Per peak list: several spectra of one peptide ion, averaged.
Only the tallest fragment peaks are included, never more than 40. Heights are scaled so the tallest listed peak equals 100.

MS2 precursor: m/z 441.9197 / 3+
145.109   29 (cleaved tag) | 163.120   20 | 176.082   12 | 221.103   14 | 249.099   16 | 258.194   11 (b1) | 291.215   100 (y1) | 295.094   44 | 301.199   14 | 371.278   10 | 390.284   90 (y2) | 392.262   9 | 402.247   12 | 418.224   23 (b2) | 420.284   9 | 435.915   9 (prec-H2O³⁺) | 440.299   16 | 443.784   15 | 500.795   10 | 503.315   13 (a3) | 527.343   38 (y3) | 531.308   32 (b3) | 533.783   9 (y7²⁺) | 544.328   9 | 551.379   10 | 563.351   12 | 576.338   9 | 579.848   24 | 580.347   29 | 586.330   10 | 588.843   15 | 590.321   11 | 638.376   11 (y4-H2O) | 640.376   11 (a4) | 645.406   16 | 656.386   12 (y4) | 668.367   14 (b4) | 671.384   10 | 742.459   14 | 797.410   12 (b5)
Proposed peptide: [iTRAQ4plex]-IC[Carbamidomethyl]IHEHVK[iTRAQ4plex]
Confidence in the match: 0.99
Calculated monoisotopic mass: 1322.7373 Da; Matched intensity: 53%; Bond coverage: 7 of 7; Stretches of unproven order: none

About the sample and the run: The sample was sourced from Plasmodium falciparum. Fragmentation used: HCD.